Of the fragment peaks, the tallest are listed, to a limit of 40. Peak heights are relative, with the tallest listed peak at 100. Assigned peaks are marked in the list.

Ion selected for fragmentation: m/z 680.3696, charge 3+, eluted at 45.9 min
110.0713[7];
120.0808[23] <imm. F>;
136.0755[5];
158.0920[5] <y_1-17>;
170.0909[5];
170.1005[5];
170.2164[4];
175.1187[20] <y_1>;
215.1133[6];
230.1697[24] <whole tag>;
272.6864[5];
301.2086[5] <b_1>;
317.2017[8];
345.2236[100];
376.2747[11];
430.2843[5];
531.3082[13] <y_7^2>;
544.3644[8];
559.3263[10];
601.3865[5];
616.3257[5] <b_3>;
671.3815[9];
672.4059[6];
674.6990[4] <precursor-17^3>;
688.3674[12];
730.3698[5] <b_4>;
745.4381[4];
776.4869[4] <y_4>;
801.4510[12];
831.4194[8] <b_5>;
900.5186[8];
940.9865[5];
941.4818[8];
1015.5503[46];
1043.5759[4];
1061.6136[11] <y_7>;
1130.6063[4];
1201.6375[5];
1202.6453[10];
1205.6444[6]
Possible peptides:
1. [+229.1629]-AWENTFPGMFK[+229.1629]PR - very high
Mods: a TMT 6/10/11-plex tag on the N-terminus and a TMT 6/10/11-plex tag on K11
Formula: C90[13C]8H145N21[15N]2O22S
Precursor error: +0.3 ppm
Intensity explained: 28%
Backbone bonds with an ion: 7 of 12
Precursor neutral mass: 2038.087 Da
Order not shown by the fragments: W2-E3, P7-M9, F10-P12
Likely interfering peptide: [+229.1629]-SLEEIVDLGR, 2+, precursor 680.39. Ions: y_3 345.2236, b_2 430.2843, b_3 559.3263, y_6 672.4059, b_4 688.3674, b_5 801.4510, b_6 900.5186, b_7 1015.5503, y_9 1043.5759

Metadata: Sample origin: Oceanidesulfovibrio marinus. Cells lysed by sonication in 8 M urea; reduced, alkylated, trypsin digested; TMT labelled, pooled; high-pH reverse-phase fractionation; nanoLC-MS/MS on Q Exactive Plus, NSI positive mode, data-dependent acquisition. Sample details: run type: fraction series; strain: CS1; material: cells. Proteolytic enzyme: trypsin. Instrument = Q Exactive Plus; fragmentation = HCD.